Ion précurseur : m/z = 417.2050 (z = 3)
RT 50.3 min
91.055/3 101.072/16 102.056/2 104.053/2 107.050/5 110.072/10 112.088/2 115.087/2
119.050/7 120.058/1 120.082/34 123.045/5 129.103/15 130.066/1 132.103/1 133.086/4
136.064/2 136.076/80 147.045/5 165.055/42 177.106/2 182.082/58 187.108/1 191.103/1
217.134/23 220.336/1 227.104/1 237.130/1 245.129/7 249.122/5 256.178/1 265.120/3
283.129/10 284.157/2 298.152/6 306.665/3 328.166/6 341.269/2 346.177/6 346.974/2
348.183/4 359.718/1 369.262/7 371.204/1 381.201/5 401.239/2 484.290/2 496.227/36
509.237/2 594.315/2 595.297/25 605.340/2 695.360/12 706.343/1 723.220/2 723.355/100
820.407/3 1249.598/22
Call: RSHDVQPFTY - near certain, 99%
Elemental formula: C56H80N16O17; Theoretical neutral mass: 1248.5887 Da; Error: +3.5 ppm; Bonds covered: 7 of 9; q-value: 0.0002; Protein: Nuclear factor of activated T-cells 5 (NFAT5, O94916); Protein's organism: Homo sapiens; Observed mass: 1248.593 Da; Residues the ladder does not order: R1-H3
Assignments:
  182.082 y1
  283.129 y2
  381.201 b3
  191.103 b3(2+)
  496.227 b4
  595.297 b5
  298.152 b5(2+)
  723.355 b6
  820.407 b7
  265.120 y2-H2O
  509.237 y4-H2O
  695.360 a6
  1249.598 p
  217.134 PF-CO internal
  245.129 PF internal
  249.122 FT internal
  328.166 PFT-H2O internal
  346.177 PFT internal
  101.072 imm Q
  110.072 imm H
  112.088 imm R-NH3
  120.082 imm F
  136.076 imm Y

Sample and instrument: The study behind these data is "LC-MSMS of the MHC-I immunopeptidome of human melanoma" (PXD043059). The sample comes from Homo sapiens. Sample details: extract: MHC class I immunoprecipitated peptides. The samples were not digested with a protease. For these measurements the instrument was orbitrap.